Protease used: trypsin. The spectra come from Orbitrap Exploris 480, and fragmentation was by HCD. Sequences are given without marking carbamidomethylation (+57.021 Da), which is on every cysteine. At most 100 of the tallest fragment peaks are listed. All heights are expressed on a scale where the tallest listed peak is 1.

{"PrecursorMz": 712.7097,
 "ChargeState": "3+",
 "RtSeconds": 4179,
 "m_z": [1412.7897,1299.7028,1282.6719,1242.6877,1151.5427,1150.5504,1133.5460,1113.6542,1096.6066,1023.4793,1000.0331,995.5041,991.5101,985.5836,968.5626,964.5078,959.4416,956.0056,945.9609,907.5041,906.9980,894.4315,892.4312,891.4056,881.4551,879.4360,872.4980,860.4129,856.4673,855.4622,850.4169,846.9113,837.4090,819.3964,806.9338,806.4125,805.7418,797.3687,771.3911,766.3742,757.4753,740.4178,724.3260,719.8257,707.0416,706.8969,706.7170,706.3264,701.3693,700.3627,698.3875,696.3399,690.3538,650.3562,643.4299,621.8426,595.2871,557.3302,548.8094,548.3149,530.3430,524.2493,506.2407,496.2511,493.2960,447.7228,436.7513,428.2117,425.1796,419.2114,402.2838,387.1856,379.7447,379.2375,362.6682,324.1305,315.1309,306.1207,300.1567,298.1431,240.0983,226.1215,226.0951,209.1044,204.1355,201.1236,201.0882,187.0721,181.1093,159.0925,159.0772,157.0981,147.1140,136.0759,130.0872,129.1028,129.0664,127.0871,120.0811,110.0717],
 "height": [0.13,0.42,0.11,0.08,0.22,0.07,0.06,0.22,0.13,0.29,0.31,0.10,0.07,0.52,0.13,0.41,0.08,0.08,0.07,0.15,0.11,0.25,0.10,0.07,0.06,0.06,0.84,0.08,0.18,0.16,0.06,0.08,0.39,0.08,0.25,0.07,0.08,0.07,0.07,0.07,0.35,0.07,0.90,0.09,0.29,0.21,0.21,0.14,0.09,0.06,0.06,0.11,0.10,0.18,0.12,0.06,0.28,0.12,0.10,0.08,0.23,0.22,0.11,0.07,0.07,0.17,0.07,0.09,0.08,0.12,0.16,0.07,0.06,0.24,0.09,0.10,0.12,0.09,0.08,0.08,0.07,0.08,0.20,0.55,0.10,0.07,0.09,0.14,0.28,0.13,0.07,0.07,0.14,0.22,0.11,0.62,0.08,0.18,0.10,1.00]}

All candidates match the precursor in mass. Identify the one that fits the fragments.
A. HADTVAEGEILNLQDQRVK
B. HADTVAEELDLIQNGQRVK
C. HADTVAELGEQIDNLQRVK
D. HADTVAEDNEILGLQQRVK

C
Totals of matched b and y ions: 23 for A, 20 for B, 39 for C and 20 for D.

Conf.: 99%
Fragment ions:
110.0717 immonium H
129.1028 y1-H2O
130.0872 y1-NH3
147.1140 y1
159.0772 internal-AD-CO
181.1093 a2
187.0721 internal-AD
201.0882 internal-AE
201.1236 internal-TV
209.1044 b2
298.1431 b6++
300.1567 internal-VAE
306.1207 b3-H2O
315.1309 internal-GEQ
324.1305 b3
362.6682 b7++
379.2375 y6++
387.1856 internal-ADTV
402.2838 y3
419.2114 b8++
425.1796 b4
436.7513 y7++
447.7228 b9++
493.2960 y8++
496.2511 a5
506.2407 b5-H2O
524.2493 b5
530.3430 y4
548.3149 y9-H2O++
548.8094 y9-NH3++
557.3302 y9++
595.2871 b6
621.8426 y10++
643.4299 y5
650.3562 y11++
698.3875 y12-NH3++
706.3264 b7-H2O
706.8969 y12++
707.0416 precursor-NH3+++
724.3260 b7
757.4753 y6
806.9338 y14++
819.3964 b8-H2O
837.4090 b8
855.4622 y7-NH3
856.4673 y15++
872.4980 y7
894.4315 b9
906.9980 y16++
907.5041 y16++ 13C
945.9609 b17++
956.0056 y17-NH3++
964.5078 y17++
968.5626 y8-NH3
985.5836 y8
991.5101 y18-NH3++
995.5041 b18++
1000.0331 y18++
1023.4793 b10
1096.6066 y9-NH3
1113.6542 y9
1151.5427 b11
1242.6877 y10
1282.6719 y11-NH3
1299.7028 y11
1412.7897 y12